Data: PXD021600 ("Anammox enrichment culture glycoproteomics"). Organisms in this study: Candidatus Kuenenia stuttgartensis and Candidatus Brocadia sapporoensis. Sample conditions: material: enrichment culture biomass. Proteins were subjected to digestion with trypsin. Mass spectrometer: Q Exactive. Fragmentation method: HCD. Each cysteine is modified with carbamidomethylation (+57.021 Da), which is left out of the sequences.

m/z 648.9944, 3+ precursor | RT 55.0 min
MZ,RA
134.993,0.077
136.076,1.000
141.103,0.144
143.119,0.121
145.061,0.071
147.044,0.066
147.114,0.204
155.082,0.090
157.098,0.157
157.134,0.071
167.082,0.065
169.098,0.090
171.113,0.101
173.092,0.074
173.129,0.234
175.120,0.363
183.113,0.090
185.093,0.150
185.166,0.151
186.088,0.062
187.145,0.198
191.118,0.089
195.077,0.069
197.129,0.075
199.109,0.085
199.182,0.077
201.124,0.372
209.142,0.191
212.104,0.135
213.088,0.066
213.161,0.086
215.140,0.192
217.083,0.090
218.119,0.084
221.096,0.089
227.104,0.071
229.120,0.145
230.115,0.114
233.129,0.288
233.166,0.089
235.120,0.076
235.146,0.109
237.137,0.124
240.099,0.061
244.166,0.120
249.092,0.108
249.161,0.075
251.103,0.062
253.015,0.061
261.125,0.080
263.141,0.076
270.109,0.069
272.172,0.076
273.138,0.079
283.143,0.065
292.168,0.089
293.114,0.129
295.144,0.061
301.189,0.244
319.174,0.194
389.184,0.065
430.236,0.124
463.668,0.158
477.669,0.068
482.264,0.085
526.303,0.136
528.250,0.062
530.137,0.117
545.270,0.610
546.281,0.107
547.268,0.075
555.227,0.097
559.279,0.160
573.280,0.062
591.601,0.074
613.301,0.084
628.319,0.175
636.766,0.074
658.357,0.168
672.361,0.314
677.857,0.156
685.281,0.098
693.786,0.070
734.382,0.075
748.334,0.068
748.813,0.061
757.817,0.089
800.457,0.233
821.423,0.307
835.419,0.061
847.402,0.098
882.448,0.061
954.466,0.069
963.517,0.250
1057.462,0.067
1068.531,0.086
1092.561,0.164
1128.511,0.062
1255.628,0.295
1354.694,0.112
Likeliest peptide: M[Oxidation]TQTIVYEYKIEEGPK
Match confidence: confident
Chemical formula: C87H137N19O29S | Calculated mass: 1943.9550 Da | Mass error: +3.3 ppm | Matched intensity: 31% | Cleavages seen: 12 of 15 | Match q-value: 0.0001 | From protein: Nitrite oxidoreductase subunit B (narH, Q1PZD5) | Location: 347-362 | Species: Kuenenia stuttgartiensis | Neutral mass: 1943.961 Da | Stretches of unproven order: M1-T2, Q3-I5
Identified fragments:
136.08: imm. Y
147.11: y1
185.09: b2-CH4SO
221.10: a2
244.17: y2
249.09: b2
301.19: y3
430.24: y4
482.26: y8++
559.28: y5
573.28: b5-H2O
628.32: y10++
672.36: y6
677.86: y11++
800.46: y7
963.52: y8
1092.56: y9
1128.51: b9-NH3
1255.63: y10
1354.69: y11